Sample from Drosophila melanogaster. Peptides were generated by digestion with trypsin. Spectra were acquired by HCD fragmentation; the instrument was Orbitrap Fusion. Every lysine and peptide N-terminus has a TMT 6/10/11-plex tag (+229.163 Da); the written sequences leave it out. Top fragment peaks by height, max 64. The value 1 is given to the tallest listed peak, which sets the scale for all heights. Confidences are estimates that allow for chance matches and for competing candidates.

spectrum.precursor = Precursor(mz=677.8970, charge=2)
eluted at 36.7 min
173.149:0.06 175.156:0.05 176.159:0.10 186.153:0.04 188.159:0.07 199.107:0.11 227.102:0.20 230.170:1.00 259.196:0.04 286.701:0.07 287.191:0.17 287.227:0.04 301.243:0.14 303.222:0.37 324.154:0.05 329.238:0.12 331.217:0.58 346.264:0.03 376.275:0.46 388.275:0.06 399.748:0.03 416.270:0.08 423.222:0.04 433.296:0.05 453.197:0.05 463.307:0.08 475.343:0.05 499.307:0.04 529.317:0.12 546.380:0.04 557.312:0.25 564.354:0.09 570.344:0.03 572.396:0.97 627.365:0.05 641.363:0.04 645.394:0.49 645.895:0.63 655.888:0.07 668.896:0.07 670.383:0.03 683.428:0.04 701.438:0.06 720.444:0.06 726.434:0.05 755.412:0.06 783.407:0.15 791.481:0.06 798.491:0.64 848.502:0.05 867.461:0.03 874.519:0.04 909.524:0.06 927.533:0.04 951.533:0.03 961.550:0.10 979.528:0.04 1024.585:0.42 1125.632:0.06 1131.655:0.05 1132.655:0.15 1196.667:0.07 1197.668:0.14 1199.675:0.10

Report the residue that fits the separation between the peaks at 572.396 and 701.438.
That is a gap of 129.042, so it matches glutamate (E) (residue mass 129.043).

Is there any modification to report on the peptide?
No reportable modification.

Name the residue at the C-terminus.
Lysine, symbol K.

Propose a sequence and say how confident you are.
{"TPEPEPVK": 0.90}

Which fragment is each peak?
y1: 376.275
y2: 475.343
y3: 572.396
y4: 701.438
y5: 798.491
y5++: 399.748
y6: 927.533
y7: 1024.585
b1: 331.217
b3: 557.312
b5: 783.407
b7: 979.528
y4-H2O: 683.428
y6-H2O: 909.524
a1: 303.222
a3: 529.317
a5: 755.412
a7: 951.533
precursor-H2O++: 668.896
int. PE-CO: 199.107
int. PE: 227.102
int. PEP: 324.154
int. PEPV: 423.222
int. PEPE: 453.197
whole tag: 230.170

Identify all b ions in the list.
b1, b3, b5 and b7.